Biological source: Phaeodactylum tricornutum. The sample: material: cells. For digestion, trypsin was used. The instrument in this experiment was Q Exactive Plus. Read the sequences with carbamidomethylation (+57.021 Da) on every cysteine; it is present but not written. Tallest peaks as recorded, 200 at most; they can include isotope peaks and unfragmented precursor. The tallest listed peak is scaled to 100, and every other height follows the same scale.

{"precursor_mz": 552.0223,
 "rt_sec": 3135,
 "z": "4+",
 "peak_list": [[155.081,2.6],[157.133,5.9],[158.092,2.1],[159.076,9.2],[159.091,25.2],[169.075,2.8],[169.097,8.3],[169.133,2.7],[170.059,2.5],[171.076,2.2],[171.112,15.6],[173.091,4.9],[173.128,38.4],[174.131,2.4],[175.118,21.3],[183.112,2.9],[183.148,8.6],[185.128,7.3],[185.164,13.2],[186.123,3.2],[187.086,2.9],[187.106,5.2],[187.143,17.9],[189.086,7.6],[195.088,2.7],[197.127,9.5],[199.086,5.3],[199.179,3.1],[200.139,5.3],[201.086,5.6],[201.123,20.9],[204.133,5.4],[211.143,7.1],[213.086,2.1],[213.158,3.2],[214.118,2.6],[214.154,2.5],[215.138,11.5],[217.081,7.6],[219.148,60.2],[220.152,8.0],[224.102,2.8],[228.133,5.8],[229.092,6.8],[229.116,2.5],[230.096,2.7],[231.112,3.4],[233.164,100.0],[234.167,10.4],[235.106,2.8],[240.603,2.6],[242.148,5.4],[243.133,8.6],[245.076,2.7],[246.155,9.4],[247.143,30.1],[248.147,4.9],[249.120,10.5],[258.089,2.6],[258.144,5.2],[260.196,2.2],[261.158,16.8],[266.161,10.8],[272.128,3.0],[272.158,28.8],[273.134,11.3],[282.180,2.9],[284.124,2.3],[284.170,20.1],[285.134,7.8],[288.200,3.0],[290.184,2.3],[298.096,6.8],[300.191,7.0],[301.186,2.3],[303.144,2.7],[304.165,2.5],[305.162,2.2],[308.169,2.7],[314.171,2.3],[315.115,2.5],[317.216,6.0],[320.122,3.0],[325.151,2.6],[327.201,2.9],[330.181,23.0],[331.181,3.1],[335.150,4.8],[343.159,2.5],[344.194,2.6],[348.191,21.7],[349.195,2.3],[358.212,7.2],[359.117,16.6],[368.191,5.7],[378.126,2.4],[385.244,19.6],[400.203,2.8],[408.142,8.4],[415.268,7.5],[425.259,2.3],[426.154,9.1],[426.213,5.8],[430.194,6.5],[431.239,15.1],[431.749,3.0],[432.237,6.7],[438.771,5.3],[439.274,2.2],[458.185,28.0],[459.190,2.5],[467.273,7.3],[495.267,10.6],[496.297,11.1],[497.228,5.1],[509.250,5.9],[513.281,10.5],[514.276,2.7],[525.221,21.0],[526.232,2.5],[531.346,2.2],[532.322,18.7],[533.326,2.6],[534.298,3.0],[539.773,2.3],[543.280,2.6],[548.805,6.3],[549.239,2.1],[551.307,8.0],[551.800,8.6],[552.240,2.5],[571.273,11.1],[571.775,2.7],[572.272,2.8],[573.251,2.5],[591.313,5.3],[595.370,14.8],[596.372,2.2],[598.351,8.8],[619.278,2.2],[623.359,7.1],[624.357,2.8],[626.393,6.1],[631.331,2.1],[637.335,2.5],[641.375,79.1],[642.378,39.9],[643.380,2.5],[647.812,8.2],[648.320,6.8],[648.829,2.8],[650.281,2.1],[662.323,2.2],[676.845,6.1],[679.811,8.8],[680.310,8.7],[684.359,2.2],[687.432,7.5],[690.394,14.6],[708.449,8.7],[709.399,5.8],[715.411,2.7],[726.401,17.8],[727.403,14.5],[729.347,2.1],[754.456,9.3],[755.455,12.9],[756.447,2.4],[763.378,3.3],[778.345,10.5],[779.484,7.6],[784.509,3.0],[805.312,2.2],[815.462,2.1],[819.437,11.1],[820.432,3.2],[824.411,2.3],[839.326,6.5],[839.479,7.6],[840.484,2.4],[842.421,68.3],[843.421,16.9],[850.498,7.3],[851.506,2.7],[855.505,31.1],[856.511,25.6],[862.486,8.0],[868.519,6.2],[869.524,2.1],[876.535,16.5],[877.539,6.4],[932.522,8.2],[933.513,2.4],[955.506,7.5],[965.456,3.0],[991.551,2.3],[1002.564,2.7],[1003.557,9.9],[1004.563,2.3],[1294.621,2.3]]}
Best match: HCQVPCGIFDDPAIVAHLR
Confidence: probable, 90%
Elemental formula: C96H149N29O27S2
Precursor mass error: -0.8 ppm
Matched intensity: 9%
Bond coverage: 12 of 18
Taxon: Phaeodactylum tricornutum
Cleavage: one end was not made by the enzyme
Peak annotations: 175.118 -> y1 | 288.200 -> y2 | 425.259 -> y3 | 496.297 -> y4 | 595.370 -> y5 | 708.449 -> y6 | 779.484 -> y7 | 876.535 -> y8 | 438.771 -> y8 2+ | 298.096 -> b2 | 426.154 -> b3 | 525.221 -> b4 | 839.326 -> b7 | 158.092 -> y1-NH3 | 408.142 -> b3-H2O | 497.228 -> a4 | 439.274 -> y8 2+ M+1 | 596.372 -> y5 M+1 | 877.539 -> y8 M+1